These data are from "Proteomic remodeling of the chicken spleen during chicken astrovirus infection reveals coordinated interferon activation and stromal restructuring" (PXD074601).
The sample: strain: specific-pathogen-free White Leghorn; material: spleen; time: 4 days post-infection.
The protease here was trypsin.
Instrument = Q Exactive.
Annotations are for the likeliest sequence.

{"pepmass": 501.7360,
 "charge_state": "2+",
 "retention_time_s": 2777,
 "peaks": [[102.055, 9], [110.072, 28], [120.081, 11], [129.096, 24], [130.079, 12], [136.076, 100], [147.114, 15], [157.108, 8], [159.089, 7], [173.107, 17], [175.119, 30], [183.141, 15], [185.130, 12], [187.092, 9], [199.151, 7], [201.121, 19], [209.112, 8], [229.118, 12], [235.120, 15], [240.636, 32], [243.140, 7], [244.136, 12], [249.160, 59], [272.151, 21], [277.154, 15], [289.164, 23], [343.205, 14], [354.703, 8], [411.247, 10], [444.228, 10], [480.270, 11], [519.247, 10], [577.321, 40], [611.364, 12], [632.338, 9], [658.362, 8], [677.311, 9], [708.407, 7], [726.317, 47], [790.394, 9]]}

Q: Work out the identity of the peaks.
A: immonium Y 136.076; a2 249.160; y6 726.317; y5 577.321; y4 2+ 240.636; y1 175.119; immonium H 110.072; y5 2+ 289.164; b2 277.154; int(PH) 235.120; y3 343.205; y4 480.270; y1-H2O 157.108

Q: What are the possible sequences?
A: YIC(mmts)PHAPR (prob. 0.99)

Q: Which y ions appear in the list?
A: y1, y3, y4, y5 and y6.

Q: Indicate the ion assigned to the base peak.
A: Peak m/z 136.076 -> immonium Y: the immonium ion of tyrosine.

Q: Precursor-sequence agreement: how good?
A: Calc. m/z 501.7360, error -0.1 ppm.